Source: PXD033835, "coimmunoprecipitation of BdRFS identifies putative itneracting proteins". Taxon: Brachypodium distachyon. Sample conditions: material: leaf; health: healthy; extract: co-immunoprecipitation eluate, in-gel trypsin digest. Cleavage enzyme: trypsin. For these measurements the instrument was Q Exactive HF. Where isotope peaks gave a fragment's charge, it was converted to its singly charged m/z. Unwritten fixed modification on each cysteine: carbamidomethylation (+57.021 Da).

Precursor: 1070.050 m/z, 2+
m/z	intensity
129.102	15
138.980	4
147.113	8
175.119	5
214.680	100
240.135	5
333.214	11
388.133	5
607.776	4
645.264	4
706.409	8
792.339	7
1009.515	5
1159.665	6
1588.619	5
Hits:
#1 KEEEEFSTGPLSVLM(ox)LSVK (confidence 0.90)
Chemical formula: C94H155N21O33S
Monoisotopic mass: 2138.0817 Da
Explained intensity: 36%
Bond coverage: 6 of 18
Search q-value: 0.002
Protein match: Small nuclear ribonucleoprotein Sm D2 (LOC100831115, I1HVJ4)
Residues: 11-29
Neutral mass: 2138.085 Da
Residues whose order the peaks leave open: K1-E5, S7-T8, G9-V13, L14-L16, S17-V18
Peaks accounted for: y1-18 (129.102), y1 (147.113), b2-18 (240.135), y3 (333.214), internal EEE (388.133), b5 (645.264), y6 (706.409), b6 (792.339), y11 (1159.665)